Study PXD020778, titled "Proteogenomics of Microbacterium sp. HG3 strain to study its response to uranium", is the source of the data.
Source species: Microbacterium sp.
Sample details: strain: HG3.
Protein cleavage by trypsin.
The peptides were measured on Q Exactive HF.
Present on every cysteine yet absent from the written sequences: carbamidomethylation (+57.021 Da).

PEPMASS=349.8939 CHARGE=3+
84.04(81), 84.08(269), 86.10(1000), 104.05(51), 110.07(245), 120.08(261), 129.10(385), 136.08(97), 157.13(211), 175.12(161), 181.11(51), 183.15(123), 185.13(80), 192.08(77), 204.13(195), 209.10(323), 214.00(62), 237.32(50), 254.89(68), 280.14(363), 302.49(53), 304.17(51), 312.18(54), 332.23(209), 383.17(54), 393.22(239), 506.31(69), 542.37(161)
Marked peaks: y2 +GK at 204.13, y3 +K at 332.23, y5 +PI at 542.37, b2 +AH at 209.10, b3 +A at 280.14, b4 +I at 393.22, b5 +L at 506.31, y1-H2O at 129.10, a2 at 181.11, internal-AI-CO at 157.13, internal-AI at 185.13, imm(K-NH3) at 84.08, imm(L/I) at 86.10, imm(H) at 110.07
Possible sequences:
* AHAILPIKGK (99%)
PTMs: none; Formula: C49H86N14O11; Bond coverage: 6 of 9; Stretches of unproven order: A1-H2, P6-I7, G9-K10